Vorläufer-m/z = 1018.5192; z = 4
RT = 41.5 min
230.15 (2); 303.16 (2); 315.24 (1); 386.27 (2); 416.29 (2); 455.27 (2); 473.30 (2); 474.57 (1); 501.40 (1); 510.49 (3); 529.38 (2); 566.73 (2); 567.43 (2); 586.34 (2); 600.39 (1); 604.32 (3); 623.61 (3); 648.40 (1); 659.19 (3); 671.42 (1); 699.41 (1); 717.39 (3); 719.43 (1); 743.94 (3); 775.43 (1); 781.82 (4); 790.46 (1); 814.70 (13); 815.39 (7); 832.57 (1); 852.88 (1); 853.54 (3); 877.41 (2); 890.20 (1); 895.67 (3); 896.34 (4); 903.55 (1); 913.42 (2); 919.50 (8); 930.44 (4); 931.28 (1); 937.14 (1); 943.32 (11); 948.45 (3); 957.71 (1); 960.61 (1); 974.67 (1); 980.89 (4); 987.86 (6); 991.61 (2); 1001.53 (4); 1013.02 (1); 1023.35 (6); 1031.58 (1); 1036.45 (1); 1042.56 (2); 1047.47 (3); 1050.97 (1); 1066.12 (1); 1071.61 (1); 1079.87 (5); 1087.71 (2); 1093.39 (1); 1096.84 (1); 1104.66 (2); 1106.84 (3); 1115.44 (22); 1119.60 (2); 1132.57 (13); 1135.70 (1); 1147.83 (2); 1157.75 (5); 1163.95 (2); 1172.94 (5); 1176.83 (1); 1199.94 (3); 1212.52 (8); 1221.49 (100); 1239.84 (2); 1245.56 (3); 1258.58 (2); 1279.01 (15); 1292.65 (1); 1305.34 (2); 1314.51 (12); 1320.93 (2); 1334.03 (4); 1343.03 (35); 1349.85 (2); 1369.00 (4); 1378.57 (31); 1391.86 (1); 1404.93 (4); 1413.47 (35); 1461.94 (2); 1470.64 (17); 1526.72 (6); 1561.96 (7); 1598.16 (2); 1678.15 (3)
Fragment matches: 1561.96 -> y13+ | 1023.35 -> y18++ | 1115.44 -> y20++ | 743.94 -> y20+++ | 1172.94 -> y21++ | 1221.49 -> y22++ | 814.70 -> y22+++ | 1279.01 -> y23++ | 1314.51 -> y24++ | 1343.03 -> y25++ | 895.67 -> y25+++ | 1378.57 -> y26++ | 1413.47 -> y27++ | 943.32 -> y27+++ | 1470.64 -> y28++ | 1526.72 -> y29++ | 1598.16 -> y31++ | 1678.15 -> y32++ | 604.32 -> b7+ | 717.39 -> b8+ | 877.41 -> b9+ | 1132.57 -> b12+ | 1245.56 -> b13+ | 455.27 -> b6-H2O+ | 586.34 -> b7-H2O+ | 930.44 -> b10-H2O+ | 1001.53 -> b11-H2O+ | 1212.52 -> y22-H2O++ or y22-NH3++ | 931.28 -> b10-H2O+ M+1
Best candidate: TGAAGDMIC[+57.0215]AALIAAGADPDALAPVTDRLPVRYEIGETTK
ID confidence: very high
Formula: C175H288N48O59S2 | Mass error: +0.6 ppm | Cleavages seen: 15 of 39 | Measured neutral mass: 4070.048 Da | Order not fixed by the main ion series: T1-M7, A21-L22, A23-D27, R28-K40

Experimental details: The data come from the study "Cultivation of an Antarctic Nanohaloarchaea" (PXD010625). The sample: run type: fraction series; organism: Candidatus Nanohaloarchaeum antarcticus with Halorubrum lacusprofundi (enrichment co-culture); material: cells (whole cell protein extract); extract: SDS-PAGE gel slice, in-gel trypsin digest; fraction: gel slice 52-95 kDa. The proteins underwent trypsin digestion. Run on Orbitrap Fusion Lumos. Low-resolution MS/MS; allow 0.5 m/z on fragment masses.